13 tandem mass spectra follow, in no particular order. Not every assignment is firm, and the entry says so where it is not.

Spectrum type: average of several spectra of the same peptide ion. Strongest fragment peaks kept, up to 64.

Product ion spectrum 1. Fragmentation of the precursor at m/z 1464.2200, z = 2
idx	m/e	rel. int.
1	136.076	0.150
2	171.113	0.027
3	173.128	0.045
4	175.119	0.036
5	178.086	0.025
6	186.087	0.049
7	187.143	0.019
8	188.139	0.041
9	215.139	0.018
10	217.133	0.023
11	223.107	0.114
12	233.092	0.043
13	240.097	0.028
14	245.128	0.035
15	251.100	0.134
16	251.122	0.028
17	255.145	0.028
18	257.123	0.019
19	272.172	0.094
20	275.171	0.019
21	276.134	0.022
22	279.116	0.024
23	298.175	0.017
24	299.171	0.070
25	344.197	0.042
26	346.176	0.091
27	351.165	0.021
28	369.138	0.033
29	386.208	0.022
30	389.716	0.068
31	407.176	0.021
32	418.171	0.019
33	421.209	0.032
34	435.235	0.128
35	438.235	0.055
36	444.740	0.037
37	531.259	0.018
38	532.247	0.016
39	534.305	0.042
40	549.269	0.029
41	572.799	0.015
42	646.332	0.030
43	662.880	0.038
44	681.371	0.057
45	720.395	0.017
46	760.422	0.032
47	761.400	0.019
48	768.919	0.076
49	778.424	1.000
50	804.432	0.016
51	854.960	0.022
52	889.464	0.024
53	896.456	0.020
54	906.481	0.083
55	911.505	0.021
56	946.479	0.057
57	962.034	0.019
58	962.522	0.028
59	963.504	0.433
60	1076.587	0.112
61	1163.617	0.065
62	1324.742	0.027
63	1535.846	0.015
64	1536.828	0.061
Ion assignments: 175.119 -> y1+ +R, 272.172 -> y2+ +P, 435.235 -> y3+ +Y, 534.305 -> y4+ +V, 681.371 -> y5+ +F, 778.424 -> y6+ +P, 906.481 -> y7+ +Q, 963.504 -> y8+ +G, 1076.587 -> y9+ +I, 1163.617 -> y10+ +S, 255.145 -> y2-NH3+, 761.400 -> y6-NH3+, 889.464 -> y7-NH3+, 946.479 -> y8-NH3+, 171.113 -> IG internal, 186.087 -> GQ internal, 217.133 -> PF-CO internal, 223.107 -> YS-CO internal, 233.092 -> TM internal, 245.128 -> PF internal, 251.100 -> YS internal, 276.134 -> KM(+15.99) internal, 299.171 -> IGQ internal, 344.197 -> PFV internal, 386.208 -> SIGQ internal, 421.209 -> YSIG internal, 136.076 -> immonium Y
Candidate peptides: {"LLSKM(+15.99)PTMAAM(+15.99)CYKYSIGQPFVYPR": "uncertain", "LLSKM(+15.99)PTM(+15.99)AAMCYKYSIGQPFVYPR": "outside chance", "LLSKMPTM(+15.99)AAM(+15.99)CYKYSIGQPFVYPR": "outside chance"}
Too few site-determining ions to place the modification firmly.
From protein: Citrate synthase (gltA, P0ABH7)
Species: Escherichia coli

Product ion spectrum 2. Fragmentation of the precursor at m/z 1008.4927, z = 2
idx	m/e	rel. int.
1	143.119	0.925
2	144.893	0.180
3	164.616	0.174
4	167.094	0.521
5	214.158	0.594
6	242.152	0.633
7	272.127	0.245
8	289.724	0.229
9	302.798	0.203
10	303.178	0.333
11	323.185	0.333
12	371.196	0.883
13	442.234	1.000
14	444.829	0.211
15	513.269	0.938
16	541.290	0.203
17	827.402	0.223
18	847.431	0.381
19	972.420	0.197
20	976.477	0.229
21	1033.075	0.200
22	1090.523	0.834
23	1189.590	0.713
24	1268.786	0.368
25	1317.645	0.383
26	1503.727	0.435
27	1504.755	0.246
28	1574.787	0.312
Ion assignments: 303.178 -> y3+ +GAR, 847.431 -> y8+, 976.477 -> y9+ +E, 1090.523 -> y10+ +N, 1189.590 -> y11+ +V, 1317.645 -> y12+ +Q, 1503.727 -> y13+ +W, 1574.787 -> y14+ +A, 242.152 -> b2+ +(+57.02)-IA, 371.196 -> b3+ +E, 442.234 -> b4+ +A, 513.269 -> b5+ +A, 827.402 -> b7+ +WQ, 143.119 -> a1+, 214.158 -> a2+, 272.127 -> AEA internal
Candidate peptides: {"(+57.02)-IAEAAWQVNESTENIGAR": "secure"}
Intensity explained: 75%
Bond coverage: 10 of 17
From protein: ATP-dependent protease ATPase subunit HslU (hslU, P0A6H5)
Species: Escherichia coli

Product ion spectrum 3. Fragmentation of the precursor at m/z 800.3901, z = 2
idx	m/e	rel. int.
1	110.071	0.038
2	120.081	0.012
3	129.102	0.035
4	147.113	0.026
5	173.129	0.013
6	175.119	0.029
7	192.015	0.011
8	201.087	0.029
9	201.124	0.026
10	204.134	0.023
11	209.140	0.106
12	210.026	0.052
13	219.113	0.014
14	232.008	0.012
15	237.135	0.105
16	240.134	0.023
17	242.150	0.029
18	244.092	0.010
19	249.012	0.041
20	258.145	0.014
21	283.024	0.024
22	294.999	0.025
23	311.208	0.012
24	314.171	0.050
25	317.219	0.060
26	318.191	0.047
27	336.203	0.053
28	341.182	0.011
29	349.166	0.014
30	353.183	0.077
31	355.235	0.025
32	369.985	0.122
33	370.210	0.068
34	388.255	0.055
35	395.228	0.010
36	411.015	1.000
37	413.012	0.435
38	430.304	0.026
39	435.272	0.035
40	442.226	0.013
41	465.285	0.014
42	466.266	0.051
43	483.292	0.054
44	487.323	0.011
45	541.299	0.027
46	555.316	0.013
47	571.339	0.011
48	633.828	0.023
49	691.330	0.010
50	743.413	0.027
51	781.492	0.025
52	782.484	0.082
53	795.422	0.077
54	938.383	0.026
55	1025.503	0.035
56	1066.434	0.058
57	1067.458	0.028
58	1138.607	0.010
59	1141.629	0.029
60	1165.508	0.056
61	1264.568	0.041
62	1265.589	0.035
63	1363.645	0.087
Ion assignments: 175.119 -> y1+ +R, 349.166 -> y3+ +CA, 938.383 -> y9+, 1066.434 -> y11+ +GA, 1165.508 -> y12+ +V, 1264.568 -> y13+ +V, 1363.645 -> y14+ +V, 237.135 -> b2+ +HV, 336.203 -> b3+ +V, 435.272 -> b4+ +V, 318.191 -> b3-H2O+, 209.140 -> a2+, 110.071 -> immonium H, 1265.589 -> y13+ M+1
Candidate peptides: {"HVVVVGAGNTAMDCAR": "probable"}
Intensity explained: 20%
Bond coverage: 7 of 15
From protein: Putative oxidoreductase YgfK (ygfK, Q46811)
Species: Escherichia coli

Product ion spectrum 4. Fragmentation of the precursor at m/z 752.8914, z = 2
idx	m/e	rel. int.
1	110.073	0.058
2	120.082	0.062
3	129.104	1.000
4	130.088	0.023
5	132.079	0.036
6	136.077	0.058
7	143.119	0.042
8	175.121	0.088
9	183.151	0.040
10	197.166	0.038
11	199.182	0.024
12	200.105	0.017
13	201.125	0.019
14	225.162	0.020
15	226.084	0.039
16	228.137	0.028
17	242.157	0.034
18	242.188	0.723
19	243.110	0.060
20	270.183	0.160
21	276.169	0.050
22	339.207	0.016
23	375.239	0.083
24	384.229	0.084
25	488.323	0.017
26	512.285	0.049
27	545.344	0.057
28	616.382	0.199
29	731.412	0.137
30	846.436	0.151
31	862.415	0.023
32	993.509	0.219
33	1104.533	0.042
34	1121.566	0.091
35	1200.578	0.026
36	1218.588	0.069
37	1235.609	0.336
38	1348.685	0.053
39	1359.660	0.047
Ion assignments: 175.121 -> y1+ +R, 276.169 -> y2+ +T, 375.239 -> y3+ +V, 488.323 -> y4+ +I, 545.344 -> y5+ +G, 616.382 -> y6+ +A, 731.412 -> y7+ +D, 846.436 -> y8+ +D, 993.509 -> y9+ +F, 1121.566 -> y10+ +Q, 1235.609 -> y11+ +N, 1348.685 -> y12+ +L, 270.183 -> b2+ +(+57.02)-VL, 384.229 -> b3+ +N, 512.285 -> b4+ +Q, 1104.533 -> y10-NH3+, 1218.588 -> y11-NH3+, 129.104 -> a1+, 242.188 -> a2+, 201.125 -> VT internal, 228.137 -> LN internal, 243.110 -> NQ internal, 120.082 -> immonium F
Candidate peptides: {"(+57.02)-VLNQFDDAGIVTR": "secure"}
Intensity explained: 88%
Bond coverage: 12 of 12
From protein: Ferric uptake regulation protein (fur, P0A9A9)
Species: Escherichia coli

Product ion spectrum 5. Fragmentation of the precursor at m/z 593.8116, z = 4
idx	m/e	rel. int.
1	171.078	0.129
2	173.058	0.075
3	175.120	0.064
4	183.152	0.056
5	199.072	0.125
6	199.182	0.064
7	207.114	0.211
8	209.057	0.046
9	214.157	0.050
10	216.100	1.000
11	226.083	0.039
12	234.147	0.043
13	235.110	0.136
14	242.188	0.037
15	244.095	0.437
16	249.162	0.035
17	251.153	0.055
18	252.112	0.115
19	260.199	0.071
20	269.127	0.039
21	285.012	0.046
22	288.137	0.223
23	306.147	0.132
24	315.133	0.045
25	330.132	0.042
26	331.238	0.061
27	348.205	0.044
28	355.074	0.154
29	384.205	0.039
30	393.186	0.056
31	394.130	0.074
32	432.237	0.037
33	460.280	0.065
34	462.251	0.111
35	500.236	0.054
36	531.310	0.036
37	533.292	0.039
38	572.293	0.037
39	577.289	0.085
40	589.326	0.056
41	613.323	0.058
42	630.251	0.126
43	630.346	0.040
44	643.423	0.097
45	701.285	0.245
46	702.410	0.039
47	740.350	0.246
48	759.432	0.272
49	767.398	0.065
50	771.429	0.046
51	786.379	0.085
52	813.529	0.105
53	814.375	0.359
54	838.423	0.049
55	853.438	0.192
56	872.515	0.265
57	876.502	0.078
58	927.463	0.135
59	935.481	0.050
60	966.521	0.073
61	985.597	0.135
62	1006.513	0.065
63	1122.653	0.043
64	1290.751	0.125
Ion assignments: 260.199 -> y2+ +LK, 331.238 -> y3+ +A, 460.280 -> y4+ +E, 589.326 -> y5+ +E, 702.410 -> y6+ +I, 759.432 -> y7+ +G, 872.515 -> y8+ +I, 985.597 -> y9+ +L, 1122.653 -> y10+ +H, 1290.751 -> y12+ +PA, 771.429 -> y14++ +HN, 876.502 -> y16++ +PL, 242.188 -> y2-H2O+, 572.293 -> y5-NH3+
Candidate peptides: {"(+58.01)-DAASFAPLHNPAHLIGIEEALK": "secure"}
Intensity explained: 18%
Bond coverage: 12 of 21
From protein: Acetate kinase (ackA, P0A6A3)
Species: Escherichia coli

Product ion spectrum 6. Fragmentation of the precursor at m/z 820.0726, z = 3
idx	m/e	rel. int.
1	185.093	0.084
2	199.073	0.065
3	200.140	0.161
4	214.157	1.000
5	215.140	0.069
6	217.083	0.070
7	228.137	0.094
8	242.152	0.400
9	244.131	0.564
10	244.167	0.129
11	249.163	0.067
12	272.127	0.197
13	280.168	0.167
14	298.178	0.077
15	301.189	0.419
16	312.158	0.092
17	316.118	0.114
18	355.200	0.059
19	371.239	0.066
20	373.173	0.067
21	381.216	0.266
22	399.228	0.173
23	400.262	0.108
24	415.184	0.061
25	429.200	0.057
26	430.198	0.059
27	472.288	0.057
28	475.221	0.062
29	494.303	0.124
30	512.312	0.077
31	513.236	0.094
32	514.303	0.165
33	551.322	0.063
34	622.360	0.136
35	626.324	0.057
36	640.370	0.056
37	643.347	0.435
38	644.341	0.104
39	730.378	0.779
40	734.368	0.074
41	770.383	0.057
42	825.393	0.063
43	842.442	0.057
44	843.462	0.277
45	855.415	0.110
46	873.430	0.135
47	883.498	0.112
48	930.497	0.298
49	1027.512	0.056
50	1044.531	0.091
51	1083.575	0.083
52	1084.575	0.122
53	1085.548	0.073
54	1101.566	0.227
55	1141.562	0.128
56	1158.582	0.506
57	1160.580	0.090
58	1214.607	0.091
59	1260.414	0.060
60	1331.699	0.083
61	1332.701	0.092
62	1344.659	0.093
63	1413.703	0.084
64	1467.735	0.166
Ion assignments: 244.167 -> y2+ +PK, 301.189 -> y3+ +G, 400.262 -> y4+ +V, 514.303 -> y5+ +N, 643.347 -> y6+ +E, 730.378 -> y7+ +S, 843.462 -> y8+ +I, 930.497 -> y9+ +S, 1044.531 -> y10+ +N, 1101.566 -> y11+ +G, 1158.582 -> y12+ +G, 1344.659 -> y13+ +W, 640.370 -> b6+, 626.324 -> y6-NH3+, 1141.562 -> y12-NH3+, 622.360 -> b6-H2O+, 185.093 -> PS internal, 199.073 -> SE-H2O internal, 217.083 -> SE internal, 280.168 -> PSL-H2O internal, 298.178 -> PSL internal, 430.198 -> SENV internal, 644.341 -> y6+ M+1
Candidate peptides: {"LAPSLT(+57.02)LGC(+57.02)GSWGGNSISENVGPK": "secure"}
Intensity explained: 45%
Bond coverage: 13 of 23
From protein: Bifunctional aldehyde-alcohol dehydrogenase AdhE (adhE, P0A9Q7)
Species: Escherichia coli

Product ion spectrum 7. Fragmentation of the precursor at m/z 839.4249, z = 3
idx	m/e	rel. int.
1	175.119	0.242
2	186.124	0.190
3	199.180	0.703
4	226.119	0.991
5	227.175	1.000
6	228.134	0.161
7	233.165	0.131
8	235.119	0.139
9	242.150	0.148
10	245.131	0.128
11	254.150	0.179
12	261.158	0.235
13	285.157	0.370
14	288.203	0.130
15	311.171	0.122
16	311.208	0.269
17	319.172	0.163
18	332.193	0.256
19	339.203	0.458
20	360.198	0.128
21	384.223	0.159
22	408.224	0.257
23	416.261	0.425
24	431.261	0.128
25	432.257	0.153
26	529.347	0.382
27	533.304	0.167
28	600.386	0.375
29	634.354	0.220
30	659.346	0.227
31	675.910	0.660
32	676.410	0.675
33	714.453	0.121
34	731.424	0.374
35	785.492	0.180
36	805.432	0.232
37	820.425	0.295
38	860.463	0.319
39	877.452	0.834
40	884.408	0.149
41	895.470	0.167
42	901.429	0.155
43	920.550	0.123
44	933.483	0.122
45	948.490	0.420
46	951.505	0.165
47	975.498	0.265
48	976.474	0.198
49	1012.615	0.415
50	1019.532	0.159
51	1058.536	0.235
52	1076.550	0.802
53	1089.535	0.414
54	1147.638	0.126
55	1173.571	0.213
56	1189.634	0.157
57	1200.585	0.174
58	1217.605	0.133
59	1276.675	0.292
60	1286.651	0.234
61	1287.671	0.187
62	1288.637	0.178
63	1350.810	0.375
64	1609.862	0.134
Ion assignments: 175.119 -> y1+ +R, 319.172 -> y3+ +GS, 432.257 -> y4+ +L, 533.304 -> y5+ +T, 634.354 -> y6+ +T, 820.425 -> y7+ +W, 877.452 -> y8+ +G, 948.490 -> y9+ +A, 1019.532 -> y10+ +A, 1076.550 -> y11+ +G, 1189.634 -> y12+ +I, 1276.675 -> y13+ +S, 242.150 -> b3+ +GAI, 901.429 -> b8+, 1058.536 -> y11-H2O+, 884.408 -> b8-NH3+
Candidate peptides: {"GAINWDLMPQ(+0.98)ISIGAAGWTTLGSR": "probable", "GAIN(+0.98)WDLMPQISIGAAGWTTLGSR": "outside chance"}
Too few site-determining ions to place the modification firmly.
Intensity explained: 25%
Bond coverage: 14 of 23
From protein: Protease 7 (ompT, P09169)
Species: Escherichia coli

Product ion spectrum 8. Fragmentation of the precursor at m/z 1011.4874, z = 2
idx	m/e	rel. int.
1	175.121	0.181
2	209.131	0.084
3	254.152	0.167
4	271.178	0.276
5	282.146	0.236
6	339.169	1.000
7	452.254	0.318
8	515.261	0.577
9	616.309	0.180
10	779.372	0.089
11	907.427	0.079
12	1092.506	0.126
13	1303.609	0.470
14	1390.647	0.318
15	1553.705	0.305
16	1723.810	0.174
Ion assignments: 175.121 -> y1+ +R, 515.261 -> y4+ +PQD, 616.309 -> y5+ +T, 779.372 -> y6+ +Y, 907.427 -> y7+ +Q, 1092.506 -> y9+ +GQ, 1303.609 -> y11+ +PN, 1390.647 -> y12+ +S, 1553.705 -> y13+ +Y, 1723.810 -> y15+ +GI, 282.146 -> b2-NH3+, 339.169 -> b3-NH3+, 452.254 -> b4-NH3+, 271.178 -> a2+
Candidate peptides: {"(+57.02)-QIGIYSPNGQQYTPQDR": "secure"}
Intensity explained: 95%
Bond coverage: 10 of 16
From protein: Pyruvate dehydrogenase E1 component (aceE, P0AFG8)
Species: Escherichia coli

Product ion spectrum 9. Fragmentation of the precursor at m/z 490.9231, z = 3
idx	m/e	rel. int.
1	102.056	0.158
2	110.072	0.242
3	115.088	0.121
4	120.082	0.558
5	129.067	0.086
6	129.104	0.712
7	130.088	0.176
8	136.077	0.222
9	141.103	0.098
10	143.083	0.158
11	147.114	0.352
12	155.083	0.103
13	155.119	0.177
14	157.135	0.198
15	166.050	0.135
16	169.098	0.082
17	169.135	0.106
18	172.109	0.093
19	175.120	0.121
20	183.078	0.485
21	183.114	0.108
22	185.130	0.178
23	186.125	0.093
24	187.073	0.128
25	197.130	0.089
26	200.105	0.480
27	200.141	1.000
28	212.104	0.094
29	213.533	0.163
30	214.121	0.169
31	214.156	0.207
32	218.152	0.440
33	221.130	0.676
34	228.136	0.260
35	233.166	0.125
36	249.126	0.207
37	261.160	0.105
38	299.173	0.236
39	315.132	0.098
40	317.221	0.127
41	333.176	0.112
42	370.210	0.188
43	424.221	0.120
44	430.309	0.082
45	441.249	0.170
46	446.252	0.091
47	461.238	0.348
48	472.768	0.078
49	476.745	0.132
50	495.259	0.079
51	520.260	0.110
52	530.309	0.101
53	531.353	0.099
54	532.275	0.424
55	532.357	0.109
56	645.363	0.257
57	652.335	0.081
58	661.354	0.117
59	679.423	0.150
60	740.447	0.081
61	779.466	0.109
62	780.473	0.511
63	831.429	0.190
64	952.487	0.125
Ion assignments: 147.114 -> y1+ +K, 218.152 -> y2+ +A, 333.176 -> y3+ +D, 461.238 -> y5+ +GA, 532.275 -> y6+ +A, 645.363 -> y7+ +L, 831.429 -> y9+ +GE, 228.136 -> b2+ +(+57.02)-GI, 299.173 -> b3+ +A, 370.210 -> b4+ +A, 441.249 -> b5+ +A, 129.104 -> y1-H2O+, 130.088 -> y1-NH3+, 200.141 -> a2+, 200.105 -> AGA internal, 214.121 -> AAA internal, 315.132 -> QGE internal, 102.056 -> immonium E
Candidate peptides: {"(+57.02)-GIAAAAQGELAGADAK": "secure"}
Intensity explained: 44%
Bond coverage: 11 of 15
From protein: N-acetylmannosamine kinase (nanK, P45425)
Species: Escherichia coli

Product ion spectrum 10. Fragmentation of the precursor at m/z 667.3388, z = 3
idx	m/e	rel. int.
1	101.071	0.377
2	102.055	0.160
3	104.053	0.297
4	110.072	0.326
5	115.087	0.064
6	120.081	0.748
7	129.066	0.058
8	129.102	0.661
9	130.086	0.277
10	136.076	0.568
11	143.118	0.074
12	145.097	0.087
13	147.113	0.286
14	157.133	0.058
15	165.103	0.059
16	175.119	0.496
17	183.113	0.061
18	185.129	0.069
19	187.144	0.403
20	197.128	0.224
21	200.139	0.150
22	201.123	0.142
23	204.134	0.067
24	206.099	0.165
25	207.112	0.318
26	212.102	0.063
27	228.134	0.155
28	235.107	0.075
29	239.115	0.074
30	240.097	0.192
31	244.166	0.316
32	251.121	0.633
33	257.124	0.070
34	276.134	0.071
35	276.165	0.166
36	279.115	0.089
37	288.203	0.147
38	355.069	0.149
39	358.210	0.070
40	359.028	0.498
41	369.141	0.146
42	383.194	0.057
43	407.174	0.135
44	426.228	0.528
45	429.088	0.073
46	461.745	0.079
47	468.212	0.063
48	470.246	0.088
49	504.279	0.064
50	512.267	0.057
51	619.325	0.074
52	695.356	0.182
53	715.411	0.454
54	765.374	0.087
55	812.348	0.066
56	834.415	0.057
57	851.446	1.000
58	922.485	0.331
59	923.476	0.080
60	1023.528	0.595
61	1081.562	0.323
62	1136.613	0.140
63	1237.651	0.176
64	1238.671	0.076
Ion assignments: 175.119 -> y1+ +R, 470.246 -> y3+ +HT(+57.02), 851.446 -> y7+, 426.228 -> y7++, 922.485 -> y8+ +A, 461.745 -> y8++, 1023.528 -> y9+ +T, 512.267 -> y9++, 1136.613 -> y10+ +I, 1237.651 -> y11+ +T, 619.325 -> y11++, 279.115 -> b2+ +MF, 407.174 -> b3+ +Q, 834.415 -> b15++, 251.121 -> a2+, 183.113 -> VT-H2O internal, 201.123 -> VT internal, 212.102 -> PN internal, 257.124 -> QQ internal, 276.134 -> FQ internal, 101.071 -> immonium Q, 102.055 -> immonium E, 104.053 -> immonium M, 110.072 -> immonium H, 120.081 -> immonium F, 923.476 -> y8+ M+1, 1238.671 -> y11+ M+1
Candidate peptides: {"MFQQEVTITAPNGLHT(+57.02)R": "secure"}
Intensity explained: 50%
Bond coverage: 10 of 16
From protein: Phosphocarrier protein HPr (ptsH, P0AA04)
Species: Escherichia coli

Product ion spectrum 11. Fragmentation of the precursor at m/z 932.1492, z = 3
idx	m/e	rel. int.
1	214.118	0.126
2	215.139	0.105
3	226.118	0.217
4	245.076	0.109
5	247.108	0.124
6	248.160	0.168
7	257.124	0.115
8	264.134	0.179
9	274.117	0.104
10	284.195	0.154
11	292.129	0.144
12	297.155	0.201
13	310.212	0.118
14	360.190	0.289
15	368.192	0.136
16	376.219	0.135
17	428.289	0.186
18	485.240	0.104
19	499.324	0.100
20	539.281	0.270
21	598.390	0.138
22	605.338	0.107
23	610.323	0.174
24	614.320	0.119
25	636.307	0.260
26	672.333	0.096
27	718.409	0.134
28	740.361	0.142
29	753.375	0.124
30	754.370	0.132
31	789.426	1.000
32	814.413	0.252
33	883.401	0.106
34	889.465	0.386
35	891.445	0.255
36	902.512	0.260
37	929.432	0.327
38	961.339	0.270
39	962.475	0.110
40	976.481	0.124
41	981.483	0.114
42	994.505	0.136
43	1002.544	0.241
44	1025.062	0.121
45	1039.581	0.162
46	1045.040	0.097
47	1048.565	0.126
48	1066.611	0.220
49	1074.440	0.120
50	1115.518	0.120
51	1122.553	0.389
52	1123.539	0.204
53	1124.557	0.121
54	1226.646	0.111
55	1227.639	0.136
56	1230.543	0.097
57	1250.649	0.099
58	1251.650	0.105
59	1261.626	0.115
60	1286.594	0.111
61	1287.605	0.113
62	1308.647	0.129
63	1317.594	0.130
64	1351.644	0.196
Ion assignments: 428.289 -> y4+, 499.324 -> y5+ +A, 598.390 -> y6+ +V, 1066.611 -> y10+, 1227.639 -> y11+ +C(+58.01), 614.320 -> y11++, 636.307 -> b7+, 981.483 -> b10+ +PFT
Candidate peptides: {"AADAHGIPFTLSTVSVC(+58.01)PIEEVAPAIK": "probable"}
Intensity explained: 11%
Bond coverage: 7 of 26
From protein: L-lactate dehydrogenase (lldD, P33232)
Species: Escherichia coli

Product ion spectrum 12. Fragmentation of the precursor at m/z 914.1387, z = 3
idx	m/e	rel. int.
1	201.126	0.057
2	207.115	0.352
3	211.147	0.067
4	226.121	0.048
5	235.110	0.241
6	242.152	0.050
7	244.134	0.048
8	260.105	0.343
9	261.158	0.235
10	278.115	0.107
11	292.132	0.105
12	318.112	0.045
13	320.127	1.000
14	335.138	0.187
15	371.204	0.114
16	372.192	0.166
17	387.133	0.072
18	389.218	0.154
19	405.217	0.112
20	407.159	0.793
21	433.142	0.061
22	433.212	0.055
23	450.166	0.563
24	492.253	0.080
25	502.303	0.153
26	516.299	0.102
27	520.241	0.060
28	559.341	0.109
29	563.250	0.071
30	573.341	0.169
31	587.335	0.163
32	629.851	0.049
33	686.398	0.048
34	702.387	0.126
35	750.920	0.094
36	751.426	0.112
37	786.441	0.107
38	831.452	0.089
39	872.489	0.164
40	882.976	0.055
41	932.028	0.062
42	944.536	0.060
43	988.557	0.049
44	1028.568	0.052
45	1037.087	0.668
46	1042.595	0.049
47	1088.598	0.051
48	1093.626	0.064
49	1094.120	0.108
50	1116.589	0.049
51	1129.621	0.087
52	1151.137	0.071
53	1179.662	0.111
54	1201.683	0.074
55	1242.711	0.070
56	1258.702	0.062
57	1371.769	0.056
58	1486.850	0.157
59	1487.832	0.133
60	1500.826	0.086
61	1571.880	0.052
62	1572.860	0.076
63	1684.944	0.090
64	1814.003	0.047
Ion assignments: 261.158 -> y2+ +NK, 389.218 -> y3+ +Q, 502.303 -> y4+ +L, 573.341 -> y5+ +A, 702.387 -> y6+ +E, 872.489 -> y8+ +GI, 1042.595 -> y10+ +GI, 1129.621 -> y11+ +S, 1242.711 -> y12+ +I, 1486.850 -> y14+ +PF, 244.134 -> y2-NH3+, 371.204 -> y3-H2O+, 372.192 -> y3-NH3+, 1371.769 -> y13-H2O+, 686.398 -> y13-H2O++, 1487.832 -> y14+ M+1
Candidate peptides: {"(+100.02)-SFGDIPLVHGMPFISGIGIEALQNK": "probable"}
Intensity explained: 21%
Bond coverage: 10 of 24
From protein: PTS system galactitol-specific EIIB component (gatB, P37188)
Species: Escherichia coli

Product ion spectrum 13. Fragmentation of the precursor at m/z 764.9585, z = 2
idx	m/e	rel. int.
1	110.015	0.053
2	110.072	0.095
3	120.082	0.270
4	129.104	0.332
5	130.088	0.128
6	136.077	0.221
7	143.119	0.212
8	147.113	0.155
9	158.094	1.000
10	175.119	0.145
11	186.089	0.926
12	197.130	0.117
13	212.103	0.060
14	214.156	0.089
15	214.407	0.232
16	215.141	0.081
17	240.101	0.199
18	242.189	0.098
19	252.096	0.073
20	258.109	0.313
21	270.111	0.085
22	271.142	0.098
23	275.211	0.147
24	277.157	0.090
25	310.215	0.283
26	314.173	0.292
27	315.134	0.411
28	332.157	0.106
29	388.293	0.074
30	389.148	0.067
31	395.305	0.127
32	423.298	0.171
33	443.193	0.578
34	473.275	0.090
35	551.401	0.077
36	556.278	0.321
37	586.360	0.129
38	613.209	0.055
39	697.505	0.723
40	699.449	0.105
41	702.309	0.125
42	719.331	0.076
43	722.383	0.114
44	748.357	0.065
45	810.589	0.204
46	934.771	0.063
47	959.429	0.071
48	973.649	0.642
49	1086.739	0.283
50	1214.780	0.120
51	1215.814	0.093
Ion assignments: 147.113 -> y1+ +K, 275.211 -> y2+ +K, 388.293 -> y3+ +I, 697.505 -> y6+ +PVL, 810.589 -> y7+ +I, 973.649 -> y8+ +Y, 1086.739 -> y9+ +I, 1214.780 -> y10+ +Q, 186.089 -> b2+ +(+57.02)-GA, 315.134 -> b3+ +E, 443.193 -> b4+ +Q, 556.278 -> b5+ +I, 719.331 -> b6+ +Y, 129.104 -> y1-H2O+, 130.088 -> y1-NH3+, 702.309 -> b6-NH3+, 158.094 -> a2+, 197.130 -> PV internal, 240.101 -> EQ-H2O internal, 242.189 -> IK internal, 258.109 -> EQ internal, 277.157 -> IY internal, 310.215 -> IPV internal, 423.298 -> IPVL internal, 473.275 -> YIPV internal, 551.401 -> PVLIK internal, 136.077 -> immonium Y
Candidate peptides: {"(+57.02)-GAEQIYIPVLIKK": "secure"}
Intensity explained: 74%
Bond coverage: 9 of 12
From protein: Tryptophanase (tnaA, P0A853)
Species: Escherichia coli

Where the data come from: Organism of origin: Escherichia coli. Peptides were fragmented with HCD.